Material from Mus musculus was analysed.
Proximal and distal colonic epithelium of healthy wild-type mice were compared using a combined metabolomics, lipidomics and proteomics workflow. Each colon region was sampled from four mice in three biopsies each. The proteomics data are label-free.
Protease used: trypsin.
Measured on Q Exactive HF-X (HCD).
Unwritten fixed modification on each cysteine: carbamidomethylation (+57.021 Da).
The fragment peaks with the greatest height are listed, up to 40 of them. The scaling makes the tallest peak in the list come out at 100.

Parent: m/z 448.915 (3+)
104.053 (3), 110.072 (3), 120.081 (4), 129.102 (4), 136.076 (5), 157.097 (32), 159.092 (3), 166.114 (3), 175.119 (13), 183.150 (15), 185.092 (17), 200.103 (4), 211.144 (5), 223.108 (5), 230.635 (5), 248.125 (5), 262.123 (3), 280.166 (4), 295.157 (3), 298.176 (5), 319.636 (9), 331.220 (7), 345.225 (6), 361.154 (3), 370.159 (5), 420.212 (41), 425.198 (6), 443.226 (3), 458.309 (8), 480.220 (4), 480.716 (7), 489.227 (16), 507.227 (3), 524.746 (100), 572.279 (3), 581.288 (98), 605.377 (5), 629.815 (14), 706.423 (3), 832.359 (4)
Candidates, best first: {"KGNLEWLDKNK": "uncertain"}
Measured neutral mass: 1343.723 Da
Peaks accounted for: 129.102 -> y1-H2O+ | 159.092 -> imm(W)
Probably co-isolated: NRDHDTFLAVR, 3+, precursor 448.57. Ions: 175.119 -> y1+ | 345.225 -> y3+ | 458.309 -> y4+ | 605.377 -> y5+ | 706.423 -> y6+